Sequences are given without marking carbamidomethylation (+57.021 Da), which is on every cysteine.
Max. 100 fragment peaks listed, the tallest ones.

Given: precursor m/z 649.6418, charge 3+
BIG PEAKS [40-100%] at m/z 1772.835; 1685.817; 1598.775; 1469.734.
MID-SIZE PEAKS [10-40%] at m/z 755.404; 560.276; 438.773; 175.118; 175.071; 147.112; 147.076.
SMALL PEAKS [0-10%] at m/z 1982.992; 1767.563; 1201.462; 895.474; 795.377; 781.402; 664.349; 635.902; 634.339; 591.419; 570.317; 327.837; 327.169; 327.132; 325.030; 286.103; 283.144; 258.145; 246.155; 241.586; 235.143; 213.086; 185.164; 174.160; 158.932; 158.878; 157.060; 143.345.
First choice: SSSSESDEFDRGYIVLR, probability 90%
Modifications: none
Precursor error: +0.9 ppm
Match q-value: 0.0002
Source protein: FIP (Fungus-Induced Protein) Related (CELE_ZK813.3, Q23604)
Residues whose order the peaks leave open: S6-D7, E8-D10, R11-L16
Identified fragments:
1772.84: y15
1469.73: y12
1685.82: y14
1598.78: y13
147.08: a2
175.12: y1
438.77: y7^2
175.07: b2
157.06: b2-18
634.34: y10^2

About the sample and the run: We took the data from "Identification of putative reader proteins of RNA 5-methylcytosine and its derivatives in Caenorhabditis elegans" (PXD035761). Source species: Caenorhabditis elegans. The sample: material: whole worm lysate, RNA bait pulldown; time: gravid adult; medium: NGM plates with E. coli HB101. Protease: trypsin. Instrument used: Q Exactive. The software merged each recognised isotope cluster into one peak at charge 1.